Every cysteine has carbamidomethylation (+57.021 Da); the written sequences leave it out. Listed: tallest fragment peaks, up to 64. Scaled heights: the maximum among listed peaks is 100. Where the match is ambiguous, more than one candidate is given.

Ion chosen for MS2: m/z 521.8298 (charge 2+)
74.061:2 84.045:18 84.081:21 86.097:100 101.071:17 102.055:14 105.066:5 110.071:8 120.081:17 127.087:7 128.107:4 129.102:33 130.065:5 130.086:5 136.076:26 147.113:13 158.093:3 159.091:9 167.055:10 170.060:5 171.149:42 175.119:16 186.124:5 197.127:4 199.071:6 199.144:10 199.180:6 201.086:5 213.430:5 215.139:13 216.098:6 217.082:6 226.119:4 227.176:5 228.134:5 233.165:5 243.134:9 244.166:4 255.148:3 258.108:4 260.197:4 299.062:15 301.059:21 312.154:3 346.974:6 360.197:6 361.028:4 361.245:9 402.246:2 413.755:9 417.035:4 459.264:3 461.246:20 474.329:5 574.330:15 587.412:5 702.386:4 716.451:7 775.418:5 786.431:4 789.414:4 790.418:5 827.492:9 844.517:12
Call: VVQELLTLK - 99%
PTMs: none; Calculated mass: 1041.6434 Da; Explained intensity: 50%; Bonds covered: 7 of 8; Measured neutral mass: 1041.645 Da
Identified fragments: 74.06 (Imm-T), 84.05 (Imm-E-H2O), 84.08 (Imm-K-NH3), 86.10 (Imm-L/I), 101.07 (Imm-Q), 102.06 (Imm-E), 129.10 (y1-H2O), 130.09 (y1-NH3), 147.11 (y1), 171.15 (a2), 199.14 (b2), 260.20 (y2), 361.25 (y3), 413.76 (y7-H2O²⁺), 474.33 (y4), 587.41 (y5), 716.45 (y6), 827.49 (y7-NH3), 844.52 (y7)

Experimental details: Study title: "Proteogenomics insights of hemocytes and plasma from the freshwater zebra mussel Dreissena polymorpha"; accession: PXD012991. Biological source: Dreissena polymorpha. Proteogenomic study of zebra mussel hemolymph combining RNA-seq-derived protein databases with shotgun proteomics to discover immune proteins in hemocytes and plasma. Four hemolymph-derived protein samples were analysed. The digesting enzyme was trypsin. Acquisition was done on Q Exactive.